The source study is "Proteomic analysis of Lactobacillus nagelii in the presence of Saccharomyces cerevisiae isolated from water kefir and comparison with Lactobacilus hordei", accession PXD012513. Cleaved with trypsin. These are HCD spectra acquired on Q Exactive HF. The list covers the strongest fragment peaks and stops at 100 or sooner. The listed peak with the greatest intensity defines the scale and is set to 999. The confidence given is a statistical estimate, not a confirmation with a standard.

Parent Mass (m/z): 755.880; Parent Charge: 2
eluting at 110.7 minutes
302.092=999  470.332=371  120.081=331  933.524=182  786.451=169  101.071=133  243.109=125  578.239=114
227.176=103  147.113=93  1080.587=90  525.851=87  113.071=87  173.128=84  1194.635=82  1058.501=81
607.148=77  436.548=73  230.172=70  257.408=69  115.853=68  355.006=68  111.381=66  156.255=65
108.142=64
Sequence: GMQNFFGQMPLLK
Probability: 99%
Modifications: none
Calculated mass: 1509.7472 Da
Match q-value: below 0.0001
Protein: Transcription-repair-coupling factor (mfd, A0A3Q8CLC8)
Location: 386-398
Neutral mass: 1509.745 Da
Stretches of unproven order: G1-Q3, G7-M9, P10-L12
Peak labels:
imm. Q	101.071
imm. F	120.081
y(1)	147.113
y(4)	470.332
b(5)	578.239
y(7)	786.451
y(8)	933.524
y(9)	1080.587
y(10)	1194.635